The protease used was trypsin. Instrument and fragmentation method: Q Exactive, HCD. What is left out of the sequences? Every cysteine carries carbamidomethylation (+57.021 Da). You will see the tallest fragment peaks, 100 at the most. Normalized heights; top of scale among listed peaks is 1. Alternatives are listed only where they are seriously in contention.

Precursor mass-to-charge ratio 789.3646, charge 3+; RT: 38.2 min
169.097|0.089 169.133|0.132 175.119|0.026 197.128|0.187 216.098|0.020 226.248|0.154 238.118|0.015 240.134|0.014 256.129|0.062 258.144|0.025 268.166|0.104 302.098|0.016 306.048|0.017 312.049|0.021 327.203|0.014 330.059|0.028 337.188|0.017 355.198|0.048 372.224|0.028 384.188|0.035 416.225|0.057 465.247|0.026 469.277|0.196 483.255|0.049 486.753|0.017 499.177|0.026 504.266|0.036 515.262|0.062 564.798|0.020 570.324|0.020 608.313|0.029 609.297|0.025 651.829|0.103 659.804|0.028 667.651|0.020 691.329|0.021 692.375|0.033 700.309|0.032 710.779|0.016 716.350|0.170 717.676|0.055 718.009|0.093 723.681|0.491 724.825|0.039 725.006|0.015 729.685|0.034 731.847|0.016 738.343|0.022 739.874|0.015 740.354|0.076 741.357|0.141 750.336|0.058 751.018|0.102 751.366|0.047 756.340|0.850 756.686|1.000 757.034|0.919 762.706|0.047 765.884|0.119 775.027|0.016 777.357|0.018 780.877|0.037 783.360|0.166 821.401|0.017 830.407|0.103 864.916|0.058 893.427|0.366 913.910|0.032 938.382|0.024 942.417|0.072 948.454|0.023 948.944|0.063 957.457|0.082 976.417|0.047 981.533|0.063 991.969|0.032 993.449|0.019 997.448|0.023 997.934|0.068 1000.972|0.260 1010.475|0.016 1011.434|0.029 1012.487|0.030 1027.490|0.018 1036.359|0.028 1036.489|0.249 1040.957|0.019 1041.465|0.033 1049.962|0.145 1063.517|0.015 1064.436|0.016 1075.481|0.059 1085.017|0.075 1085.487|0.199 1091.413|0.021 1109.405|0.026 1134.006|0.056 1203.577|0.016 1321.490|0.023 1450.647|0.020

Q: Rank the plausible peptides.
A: VPASQGS(ph)EVESSVGGGSAQRPGSR - 99%

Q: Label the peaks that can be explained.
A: 175.119 [y1]; 416.225 [y4]; 486.753 [y10^2+]; 515.262 [y11^2+]; 564.798 [y12^2+]; 608.313 [y13^2+]; 651.829 [y14^2+]; 716.350 [y15^2+]; 765.884 [y16^2+]; 830.407 [y17^2+]; 913.910 [y18^2+]; 942.417 [y19^2+]; 1049.962 [y21^2+]; 700.309 [y21^3+]; 1085.487 [y22^2+]; 1134.006 [y23^2+]; 756.340 [y23^3+]; 197.128 [b2]; 268.166 [b3]; 355.198 [b4]; 483.255 [b5]; 1064.436 [b10]; 1012.487 [y11-NH3]; 821.401 [y17-H2O^2+]; 864.916 [y18-H3PO4^2+]; 893.427 [y19-H3PO4^2+]; 957.457 [y20-H3PO4^2+]; 997.448 [y20-H2O^2+]; 997.934 [y20-NH3^2+]; 1000.972 [y21-H3PO4^2+]; 1040.957 [y21-H2O^2+]; 1036.489 [y22-H3PO4^2+]; 1085.017 [y23-H3PO4^2+]; 337.188 [b4-H2O]; 465.247 [b5-H2O]; 609.297 [b7-H3PO4]; 738.343 [b8-H3PO4]; 169.133 [a2]; 327.203 [a4]; 783.360 [prec-H2O^3+]; 216.098 [int(GSA)]; 238.118 [int(PAS-H2O)]; 256.129 [int(PAS)]; 384.188 [int(PASQ)]; 1041.465 [y21-H2O^2+ isotope]